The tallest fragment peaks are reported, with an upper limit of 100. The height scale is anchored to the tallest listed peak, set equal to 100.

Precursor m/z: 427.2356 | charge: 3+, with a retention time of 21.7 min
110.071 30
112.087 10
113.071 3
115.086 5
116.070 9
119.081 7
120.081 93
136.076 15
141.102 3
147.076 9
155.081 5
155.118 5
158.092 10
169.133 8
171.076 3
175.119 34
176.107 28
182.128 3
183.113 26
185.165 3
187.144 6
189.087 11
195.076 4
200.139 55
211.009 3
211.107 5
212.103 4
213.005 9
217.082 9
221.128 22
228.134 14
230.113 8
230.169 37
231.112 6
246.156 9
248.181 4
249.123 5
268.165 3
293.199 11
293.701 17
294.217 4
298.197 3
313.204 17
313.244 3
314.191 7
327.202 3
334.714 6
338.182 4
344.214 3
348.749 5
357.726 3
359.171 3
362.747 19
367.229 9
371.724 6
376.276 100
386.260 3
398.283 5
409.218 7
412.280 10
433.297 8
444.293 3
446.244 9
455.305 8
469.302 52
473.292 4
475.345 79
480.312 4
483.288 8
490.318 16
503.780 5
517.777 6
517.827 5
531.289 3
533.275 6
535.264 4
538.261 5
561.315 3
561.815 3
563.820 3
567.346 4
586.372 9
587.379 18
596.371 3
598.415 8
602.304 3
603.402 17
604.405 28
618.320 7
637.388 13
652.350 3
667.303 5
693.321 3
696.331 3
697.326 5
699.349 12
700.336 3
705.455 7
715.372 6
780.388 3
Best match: (tmt)-NRLEYEAR
Confidence in the match: 0.90
Modified residues: a TMT 6/10/11-plex tag on the N-terminus | Precursor mass error: -2.6 ppm | Matched intensity: 13% | Backbone bonds with an ion: 6 of 7
Matched peaks:
y1: 175.119
y2: 246.156
y4: 538.261
y5: 667.303
y6: 780.388
b1: 344.214
b4++: 371.724
b6++: 517.777
y1-NH3: 158.092
b2-NH3: 483.288
b3-NH3: 596.371
b3-H2O++: 298.197
R-NH3 immonium: 112.087
Y immonium: 136.076
intact tag: 230.169

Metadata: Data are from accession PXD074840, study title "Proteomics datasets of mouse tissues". The sample under study is from Mus musculus. Sample details: strain: C57BL/6N; sex: male and female mixed in TMT set. Proteolysis: trypsin. The fragmentation method was HCD, and the measurements were made on Orbitrap Exploris 240.